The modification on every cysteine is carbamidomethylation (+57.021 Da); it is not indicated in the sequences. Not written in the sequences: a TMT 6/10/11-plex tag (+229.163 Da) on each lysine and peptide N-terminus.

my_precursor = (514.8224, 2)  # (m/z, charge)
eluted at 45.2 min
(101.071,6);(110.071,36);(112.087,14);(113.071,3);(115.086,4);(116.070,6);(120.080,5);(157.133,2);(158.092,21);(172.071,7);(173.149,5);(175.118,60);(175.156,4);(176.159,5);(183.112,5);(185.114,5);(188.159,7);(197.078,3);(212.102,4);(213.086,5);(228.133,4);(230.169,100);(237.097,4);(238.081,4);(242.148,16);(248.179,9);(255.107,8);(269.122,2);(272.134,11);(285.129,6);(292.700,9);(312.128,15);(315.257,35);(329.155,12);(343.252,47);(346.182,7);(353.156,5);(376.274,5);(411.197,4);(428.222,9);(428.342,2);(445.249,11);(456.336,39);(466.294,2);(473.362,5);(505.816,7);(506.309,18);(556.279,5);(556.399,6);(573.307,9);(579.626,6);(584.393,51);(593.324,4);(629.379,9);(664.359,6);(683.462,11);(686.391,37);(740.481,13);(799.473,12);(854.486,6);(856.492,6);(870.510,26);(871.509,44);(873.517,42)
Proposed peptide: IIQVGNR 99%
Formula: C42[13C]4H82N13[15N]O12; Error: -3.8 ppm; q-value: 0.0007; Observed mass: 1027.630 Da
Peak labels: 175.118 = y1 +R, 346.182 = y3 +GN, 445.249 = y4 +V, 573.307 = y5 +Q, 686.391 = y6 +I, 343.252 = b1 +I, 456.336 = b2 +I, 584.393 = b3 +Q, 683.462 = b4 +V, 740.481 = b5 +G, 158.092 = y1-NH3, 272.134 = y2-NH3, 329.155 = y3-NH3, 428.222 = y4-NH3, 556.279 = y5-NH3, 315.257 = a1, 428.342 = a2, 556.399 = a3, 505.816 = prec-H2O++, 506.309 = prec-NH3++, 172.071 = GN internal, 228.133 = QV internal, 242.148 = IQ internal, 101.071 = imm Q, 112.087 = imm R-NH3, 230.169 = whole tag

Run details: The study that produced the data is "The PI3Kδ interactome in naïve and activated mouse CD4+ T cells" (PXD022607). Derived from Mus musculus. Conditions of this sample: material: CD4+ T cell blasts; extract: streptavidin affinity purification; mixed: p110δ-AviTag vs control pull-down, unstimulated vs TCR-stimulated. Protease used: trypsin. Instrument = Q Exactive Plus; fragmentation = HCD.